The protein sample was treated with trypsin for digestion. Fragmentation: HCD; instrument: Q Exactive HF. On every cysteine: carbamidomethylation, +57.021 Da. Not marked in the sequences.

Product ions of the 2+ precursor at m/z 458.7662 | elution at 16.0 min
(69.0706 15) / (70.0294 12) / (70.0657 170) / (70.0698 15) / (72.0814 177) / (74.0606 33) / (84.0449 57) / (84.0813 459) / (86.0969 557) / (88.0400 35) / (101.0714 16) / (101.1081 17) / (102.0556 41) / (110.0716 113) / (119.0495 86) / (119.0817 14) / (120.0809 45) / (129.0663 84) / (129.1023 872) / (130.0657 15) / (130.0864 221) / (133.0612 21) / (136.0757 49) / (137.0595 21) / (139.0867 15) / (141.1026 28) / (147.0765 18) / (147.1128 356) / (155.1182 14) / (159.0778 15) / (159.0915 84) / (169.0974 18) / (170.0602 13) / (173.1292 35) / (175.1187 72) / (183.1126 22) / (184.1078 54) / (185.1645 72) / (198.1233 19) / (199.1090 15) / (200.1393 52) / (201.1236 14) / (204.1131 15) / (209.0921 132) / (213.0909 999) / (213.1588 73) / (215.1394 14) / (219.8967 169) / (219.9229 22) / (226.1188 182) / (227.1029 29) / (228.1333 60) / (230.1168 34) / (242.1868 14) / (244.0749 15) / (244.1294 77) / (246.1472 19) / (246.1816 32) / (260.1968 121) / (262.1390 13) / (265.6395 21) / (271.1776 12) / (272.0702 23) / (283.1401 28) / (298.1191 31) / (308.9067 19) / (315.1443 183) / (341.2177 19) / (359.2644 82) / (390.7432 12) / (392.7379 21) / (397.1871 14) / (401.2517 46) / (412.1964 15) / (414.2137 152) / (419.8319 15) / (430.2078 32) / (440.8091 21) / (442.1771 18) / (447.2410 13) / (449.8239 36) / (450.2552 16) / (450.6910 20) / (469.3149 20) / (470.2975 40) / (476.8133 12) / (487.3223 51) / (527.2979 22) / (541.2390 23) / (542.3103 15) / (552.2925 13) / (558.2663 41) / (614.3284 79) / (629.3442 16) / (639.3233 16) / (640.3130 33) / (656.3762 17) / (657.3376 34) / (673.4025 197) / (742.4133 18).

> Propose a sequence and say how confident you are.
1. DKWQVIK - 99%

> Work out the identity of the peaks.
129.1023 y1-H2O, 86.0969 L/I immonium, 84.0813 K-NH3 immonium, 147.1128 y1, 130.0864 y1-NH3, 673.4025 y5, 226.1188 b2-H2O, 72.0814 V immonium, 414.2137 internal WQV, 260.1968 y2, 159.0915 W immonium, 359.2644 y3, 244.1294 b2, 84.0449 Q-NH3 immonium, 487.3223 y4, 401.2517 y6++, 558.2663 b4, 470.2975 y4-NH3, 88.0400 a1, 657.3376 b5, 640.3130 b5-NH3, 430.2078 b3, 227.1029 b2-NH3, 541.2390 b4-NH3, 527.2979 internal WQVI, 392.7379 y6-NH3++, 469.3149 y4-H2O, 341.2177 internal QVI, 656.3762 y5-NH3, 101.1081 K immonium, 629.3442 a5, 450.2552 parent-NH3++, 101.0714 Q immonium, 639.3233 b5-H2O, 412.1964 b3-H2O, 542.3103 internal KWQV, 242.1868 y2-H2O